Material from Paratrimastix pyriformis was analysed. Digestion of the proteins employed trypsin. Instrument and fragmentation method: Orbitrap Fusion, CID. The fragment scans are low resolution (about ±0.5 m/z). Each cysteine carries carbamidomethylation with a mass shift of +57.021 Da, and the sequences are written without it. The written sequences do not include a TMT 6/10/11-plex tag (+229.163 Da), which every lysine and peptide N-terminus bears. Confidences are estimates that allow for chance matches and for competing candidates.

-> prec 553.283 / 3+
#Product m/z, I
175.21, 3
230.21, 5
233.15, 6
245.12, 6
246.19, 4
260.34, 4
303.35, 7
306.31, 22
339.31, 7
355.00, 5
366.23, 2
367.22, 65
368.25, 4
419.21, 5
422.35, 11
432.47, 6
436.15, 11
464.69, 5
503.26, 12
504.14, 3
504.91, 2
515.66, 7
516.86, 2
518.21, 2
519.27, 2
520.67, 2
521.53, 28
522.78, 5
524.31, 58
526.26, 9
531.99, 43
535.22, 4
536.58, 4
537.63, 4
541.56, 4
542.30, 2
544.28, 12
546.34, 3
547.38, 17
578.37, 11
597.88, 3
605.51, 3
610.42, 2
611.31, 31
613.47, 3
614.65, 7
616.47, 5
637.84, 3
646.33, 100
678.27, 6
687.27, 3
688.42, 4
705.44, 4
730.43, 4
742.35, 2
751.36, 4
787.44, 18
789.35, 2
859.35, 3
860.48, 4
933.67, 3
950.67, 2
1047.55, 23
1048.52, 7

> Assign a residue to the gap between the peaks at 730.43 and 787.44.
Gap of 57.01 observed, consistent with residue mass 57.02 for glycine (G).

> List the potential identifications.
HPM(ox)PYGNLAEQR
Reliability: high

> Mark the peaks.
175.21 → y(1)
503.26 → y(4)
616.47 → y(5)
730.43 → y(6)
787.44 → y(7)
1047.55 → y(9)
524.31 → y(9)^2
597.88 → y(10)^2
646.33 → y(11)^2
367.22 → b(1)
611.31 → b(3)
306.31 → b(3)^2
436.15 → b(5)^2
521.53 → b(7)^2
578.37 → b(8)^2
742.35 → b(11)^2
339.31 → a(1)
547.38 → parent-H2O^3
368.25 → b(1) iso1
504.14 → y(4) iso1
1048.52 → y(9) iso1

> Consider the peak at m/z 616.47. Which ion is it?
The m/z 616.47 peak is y(5), meaning the last 5 residues (LAEQR), charge 1+.

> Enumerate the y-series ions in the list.
y1, y4, y5, y6, y7, y9, y10 and y11.

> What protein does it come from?
Cobalamin synthesis protein P47K (PAPYR_6463, A0ABQ8UME8), residues 718 to 729.